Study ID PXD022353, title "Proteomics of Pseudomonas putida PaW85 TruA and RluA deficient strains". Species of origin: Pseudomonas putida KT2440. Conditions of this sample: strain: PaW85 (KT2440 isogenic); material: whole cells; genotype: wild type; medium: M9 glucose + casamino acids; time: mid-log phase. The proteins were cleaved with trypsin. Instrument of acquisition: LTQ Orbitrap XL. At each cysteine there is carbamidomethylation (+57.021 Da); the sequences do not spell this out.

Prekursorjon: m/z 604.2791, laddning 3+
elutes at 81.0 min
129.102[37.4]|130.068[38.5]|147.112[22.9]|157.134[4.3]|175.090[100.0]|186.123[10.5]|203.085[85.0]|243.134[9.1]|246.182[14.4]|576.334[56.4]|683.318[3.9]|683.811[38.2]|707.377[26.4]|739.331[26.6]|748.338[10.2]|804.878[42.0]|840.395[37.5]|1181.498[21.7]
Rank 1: MALEGKDDN[Deamidated]EMGTTAVK - 0.95
Modifications: deamidation on N9; Formula: C73H123N19O30S2; Calculated mass: 1809.8125 Da; Error: +1.7 ppm; Share of listed intensity explained: 92%; Measured neutral mass: 1809.815 Da; Stretches of unproven order: G5-K6, D7-E10, G12-A15
Annotation: 129.102 y1-H2O | 147.112 y1 | 175.090 a2 | 186.123 internal GK | 203.085 b2 | 243.134 internal LE | 246.182 y2 | 576.334 y6 | 683.811 y13++ | 707.377 y7 | 739.331 y14-H2O++ | 748.338 y14++ | 804.878 y15++ | 840.395 y16++ | 1181.498 y11